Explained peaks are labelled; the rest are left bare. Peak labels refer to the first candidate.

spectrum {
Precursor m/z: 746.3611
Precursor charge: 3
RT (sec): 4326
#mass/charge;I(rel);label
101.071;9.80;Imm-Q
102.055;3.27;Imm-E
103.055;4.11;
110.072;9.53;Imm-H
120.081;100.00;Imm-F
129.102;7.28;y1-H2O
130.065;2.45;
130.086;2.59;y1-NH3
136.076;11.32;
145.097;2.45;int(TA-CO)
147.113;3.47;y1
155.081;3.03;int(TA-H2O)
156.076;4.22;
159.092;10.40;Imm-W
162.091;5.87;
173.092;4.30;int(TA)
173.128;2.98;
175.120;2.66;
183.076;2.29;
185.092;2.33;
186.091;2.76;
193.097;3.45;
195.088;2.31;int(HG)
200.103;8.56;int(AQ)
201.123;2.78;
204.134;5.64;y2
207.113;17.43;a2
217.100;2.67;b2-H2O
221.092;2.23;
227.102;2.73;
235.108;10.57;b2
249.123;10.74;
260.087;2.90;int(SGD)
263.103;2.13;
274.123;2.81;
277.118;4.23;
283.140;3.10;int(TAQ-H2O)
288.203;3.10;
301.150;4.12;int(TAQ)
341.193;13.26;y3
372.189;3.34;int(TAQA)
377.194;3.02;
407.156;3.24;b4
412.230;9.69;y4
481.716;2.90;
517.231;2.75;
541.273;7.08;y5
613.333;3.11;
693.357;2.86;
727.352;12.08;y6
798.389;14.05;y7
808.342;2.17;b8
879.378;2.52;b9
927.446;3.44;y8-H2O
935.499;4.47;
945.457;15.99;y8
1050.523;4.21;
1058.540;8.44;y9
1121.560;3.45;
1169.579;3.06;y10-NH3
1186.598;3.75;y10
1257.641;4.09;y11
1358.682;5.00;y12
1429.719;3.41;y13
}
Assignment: FSGDTTAQATAQLFAWEAHGK
Match probability: 0.99
Also possible: n/a
Formula: C100H145N27O32
Calculated monoisotopic mass: 2236.0549 Da
Mass error: +2.9 ppm
Share of listed intensity explained: 76%
Bonds covered: 15 of 20
Source protein: Pre-mRNA-splicing factor Slu7 (Slu7, Q9VAQ7)
Residues: 288-308
Measured neutral mass: 2236.061 Da

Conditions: The sample is from Drosophila melanogaster. The proteins were cleaved with trypsin. The instrument was Q Exactive, and the fragmentation method was HCD.